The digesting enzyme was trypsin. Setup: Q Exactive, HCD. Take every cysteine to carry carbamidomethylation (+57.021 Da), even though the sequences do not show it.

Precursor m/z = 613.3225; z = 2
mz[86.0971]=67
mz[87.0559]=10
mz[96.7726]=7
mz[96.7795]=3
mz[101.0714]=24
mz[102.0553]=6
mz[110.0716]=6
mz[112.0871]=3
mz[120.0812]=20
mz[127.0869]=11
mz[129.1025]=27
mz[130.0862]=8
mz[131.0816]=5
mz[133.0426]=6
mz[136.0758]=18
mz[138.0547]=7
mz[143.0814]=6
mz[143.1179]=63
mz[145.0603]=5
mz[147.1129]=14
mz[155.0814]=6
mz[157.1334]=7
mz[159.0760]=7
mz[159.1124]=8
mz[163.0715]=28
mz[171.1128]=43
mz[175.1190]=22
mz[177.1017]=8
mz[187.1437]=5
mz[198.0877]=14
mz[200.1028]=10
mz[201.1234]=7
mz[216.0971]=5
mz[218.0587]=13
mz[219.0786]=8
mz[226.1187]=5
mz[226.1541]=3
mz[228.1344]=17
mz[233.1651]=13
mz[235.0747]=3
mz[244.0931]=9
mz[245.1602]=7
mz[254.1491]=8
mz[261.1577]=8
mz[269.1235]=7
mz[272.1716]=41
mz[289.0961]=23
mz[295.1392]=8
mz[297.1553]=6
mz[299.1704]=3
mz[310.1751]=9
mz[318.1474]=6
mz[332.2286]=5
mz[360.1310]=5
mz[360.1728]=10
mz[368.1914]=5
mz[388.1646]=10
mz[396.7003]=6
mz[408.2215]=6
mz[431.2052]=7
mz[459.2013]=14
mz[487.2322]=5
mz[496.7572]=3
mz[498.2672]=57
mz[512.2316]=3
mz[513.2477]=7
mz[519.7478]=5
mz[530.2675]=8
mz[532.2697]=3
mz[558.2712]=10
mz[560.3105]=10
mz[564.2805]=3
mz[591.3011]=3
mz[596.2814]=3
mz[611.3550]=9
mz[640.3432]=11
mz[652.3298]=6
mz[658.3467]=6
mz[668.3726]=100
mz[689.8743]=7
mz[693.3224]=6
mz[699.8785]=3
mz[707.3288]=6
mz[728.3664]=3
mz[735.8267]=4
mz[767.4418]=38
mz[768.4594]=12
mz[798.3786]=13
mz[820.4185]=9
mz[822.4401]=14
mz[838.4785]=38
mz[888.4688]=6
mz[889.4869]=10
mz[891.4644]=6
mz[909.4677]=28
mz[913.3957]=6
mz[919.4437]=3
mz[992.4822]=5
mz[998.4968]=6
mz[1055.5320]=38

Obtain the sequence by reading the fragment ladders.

Precursor (2+) at m/z 613.3225: neutral mass 1224.630 Da.

Start at 19.018 (water plus a proton) and follow the y series from the C-terminus:
y1 175.1190: +156.1012 = R
y2 272.1716: +97.0526 = P
y4 498.2672: +226.0956 = a mass that would fit E + P
y5 611.3550: +113.0878 = L/I
y6 668.3726: +57.0176 = G
y7 767.4418: +99.0692 = V
y8 838.4785: +71.0367 = A
y10 1055.5320: +217.0535 = a mass that would fit C(+57.02) + G
Subtract the last y ion from the whole peptide (MH+): 170.11 = a mass that would fit A + V, or G + L/I

From the N-terminus, the b series, with one proton (1.007) as its origin:
b2 171.1128: +170.1055 = a mass that would fit A + V, or G + L/I
b3 228.1344: +57.0216 = G
b4 388.1646: +160.0302 = C(+57.02)
b5 459.2013: +71.0367 = A
b6 558.2712: +99.0699 = V

These steps get as far as {170.1055}GCAVGL{226.0956}PR, leaving the gaps open. Leu and Ile weigh the same, so both are written L.

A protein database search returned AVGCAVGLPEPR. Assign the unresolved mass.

- AV: calculated 170.106, observed 170.1055
- PE: calculated 226.095, observed 226.0956
The whole peptide comes to 1224.628 Da, against 1224.630 measured.

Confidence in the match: 0.99
Peak assignments: 175.1190 y1; 272.1716 y2; 498.2672 y4; 611.3550 y5; 668.3726 y6; 767.4418 y7; 838.4785 y8; 1055.5320 y10; 171.1128 b2; 228.1344 b3; 388.1646 b4; 459.2013 b5; 558.2712 b6; 143.1179 a2; 360.1728 a4; 431.2052 a5; 218.0587 int GC; 289.0961 int GCA; 86.0971 L/I immonium; 102.0553 E immonium; 112.0871 R-17 immonium; 133.0426 C(cam) immonium